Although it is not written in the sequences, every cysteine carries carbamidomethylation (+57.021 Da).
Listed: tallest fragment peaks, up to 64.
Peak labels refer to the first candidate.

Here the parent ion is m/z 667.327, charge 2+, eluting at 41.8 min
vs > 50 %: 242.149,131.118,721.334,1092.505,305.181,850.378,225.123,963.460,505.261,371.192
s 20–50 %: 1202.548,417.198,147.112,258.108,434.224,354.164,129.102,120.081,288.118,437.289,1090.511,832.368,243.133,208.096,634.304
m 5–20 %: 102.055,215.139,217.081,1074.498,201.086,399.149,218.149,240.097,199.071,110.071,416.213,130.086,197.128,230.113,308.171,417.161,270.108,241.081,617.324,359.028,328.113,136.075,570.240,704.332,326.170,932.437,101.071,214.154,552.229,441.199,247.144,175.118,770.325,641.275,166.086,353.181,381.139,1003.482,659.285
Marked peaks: 101.071: Q immonium; 102.055: E immonium; 129.102: y1-H2O; 130.086: y1-NH3; 147.112: y1; 199.071: ES-H2O internal; 201.086: EA internal; 214.154: a2; 215.139: EL-CO internal; 217.081: ES internal; 218.149: y2; 225.123: b2-NH3; 230.113: QE-CO internal; 240.097: QE-H2O internal; 242.149: b2; 243.133: EL internal; 258.108: QE internal; 270.108: SEA-H2O internal; 288.118: SEA internal; 305.181: y3; 353.181: b3-H2O; 354.164: b3-NH3; 371.192: b3; 416.213: y4-H2O; 417.161: ESEA internal; 417.198: y4-NH3; 434.224: y4; 505.261: y5; 634.304: y6; 721.334: y7; 832.368: y8-H2O; 850.378: y8; 963.460: y9; 1074.498: y10-H2O; 1092.505: y10; 1202.548: y11-H2O
Peptide matches:
1) IQELESEAESAK, 0.99
Mods: none
Formula: C55H92N14O24
Calculated mass: 1332.6409 Da
Intensity explained: 73%
Bonds covered: 10 of 11
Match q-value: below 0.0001
Order not fixed by the main ion series: I1-Q2

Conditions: This one is from Schistosoma mansoni. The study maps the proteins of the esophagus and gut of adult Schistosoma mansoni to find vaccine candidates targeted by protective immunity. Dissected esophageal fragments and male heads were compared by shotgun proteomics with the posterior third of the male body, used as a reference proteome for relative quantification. Sample details: material: male head; time: adult, 45 days after mouse infection; sex: male. Protease used: trypsin.